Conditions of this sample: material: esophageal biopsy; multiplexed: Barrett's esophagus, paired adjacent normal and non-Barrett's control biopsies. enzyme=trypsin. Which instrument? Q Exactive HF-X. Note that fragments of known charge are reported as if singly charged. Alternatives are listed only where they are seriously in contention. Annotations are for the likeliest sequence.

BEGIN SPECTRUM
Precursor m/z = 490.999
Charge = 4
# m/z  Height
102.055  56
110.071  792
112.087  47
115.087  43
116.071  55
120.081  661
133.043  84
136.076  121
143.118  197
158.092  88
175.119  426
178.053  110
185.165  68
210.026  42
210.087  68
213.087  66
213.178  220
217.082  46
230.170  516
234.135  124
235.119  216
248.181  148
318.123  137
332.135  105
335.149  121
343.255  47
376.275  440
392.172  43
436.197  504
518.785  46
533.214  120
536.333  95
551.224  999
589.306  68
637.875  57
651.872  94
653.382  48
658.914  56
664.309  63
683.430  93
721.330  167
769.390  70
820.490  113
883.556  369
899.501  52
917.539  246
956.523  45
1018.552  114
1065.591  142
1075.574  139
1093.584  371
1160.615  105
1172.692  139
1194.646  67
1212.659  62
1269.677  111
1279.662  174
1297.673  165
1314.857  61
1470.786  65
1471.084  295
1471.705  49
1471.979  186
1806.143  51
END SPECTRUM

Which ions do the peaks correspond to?
175.119 = y1+ +R | 335.149 = y2+ +C[+57.0215] | 436.197 = y3+ +T | 551.224 = y4+ +D | 664.309 = y5+ +I | 721.330 = y6+ +G | 235.119 = b2+ +HP | 820.490 = b5+ +DLK[+229.1629] | 518.785 = b7++ +TD | 1093.584 = b8+ +G | 1297.673 = b10+ +FG | 158.092 = y1-NH3+ | 318.123 = y2-NH3+ | 210.087 = y3-NH3++ | 533.214 = y4-H2O+ | 332.135 = b3-H2O+ | 1018.552 = b7-H2O+ | 1075.574 = b8-H2O+ | 1279.662 = b10-H2O+ | 1065.591 = a8+ | 1269.677 = a10+ | 213.087 = PD internal | 217.082 = TD internal | 683.430 = PDLK[+229.1629] internal | 899.501 = PDLK[+229.1629]TD internal | 110.071 = imm. H | 112.087 = imm. R-NH3 | 120.081 = imm. F | 133.043 = imm. C(cam) | 230.170 = tag ion

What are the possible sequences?
  HPDLK[+229.1629]TDGFGIDTC[+57.0215]R (99%)

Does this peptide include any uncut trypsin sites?
Yes, 1: after K5.

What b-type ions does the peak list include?
b2, b5, b7, b8 and b10.

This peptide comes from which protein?
Calpain small subunit 1 (CAPNS1, P04632), residues 131 to 145.

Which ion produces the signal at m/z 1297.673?
Peak at m/z 1297.673, assigned b10+: the first 10 residues (HPDLKTDGFG), charge 1+.